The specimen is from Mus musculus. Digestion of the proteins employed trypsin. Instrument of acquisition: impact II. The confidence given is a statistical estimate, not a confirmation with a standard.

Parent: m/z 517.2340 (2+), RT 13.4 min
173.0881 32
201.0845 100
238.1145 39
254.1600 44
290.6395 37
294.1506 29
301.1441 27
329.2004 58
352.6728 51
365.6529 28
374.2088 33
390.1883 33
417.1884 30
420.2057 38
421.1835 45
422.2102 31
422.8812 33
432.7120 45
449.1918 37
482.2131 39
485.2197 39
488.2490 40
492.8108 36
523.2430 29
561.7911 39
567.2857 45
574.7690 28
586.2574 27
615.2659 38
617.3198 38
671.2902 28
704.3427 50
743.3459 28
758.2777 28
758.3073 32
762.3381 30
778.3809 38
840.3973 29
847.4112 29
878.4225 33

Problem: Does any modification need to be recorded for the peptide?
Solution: No.

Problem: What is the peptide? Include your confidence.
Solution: AEEHFGSEK
Confidence in the match: very high

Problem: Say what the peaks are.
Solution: b2 (201.0845) | y6²⁺ (352.6728) | y7²⁺ (417.1884) | y4 (420.2057) | y5 (567.2857) | b6 (671.2902) | y6 (704.3427) | b7 (758.3073)

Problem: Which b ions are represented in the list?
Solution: b2, b6 and b7.

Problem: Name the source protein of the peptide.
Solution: Spectrin beta chain, non-erythrocytic 1 (Sptbn1, Q62261), residues 706 to 714.

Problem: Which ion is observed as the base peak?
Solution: m/z 201.0845 is labelled b2, which refers to the first 2 residues (AE), charge 1+.

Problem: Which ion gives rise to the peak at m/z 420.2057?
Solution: The peak at m/z 420.2057 is y4: the last 4 residues (GSEK), charge 1+.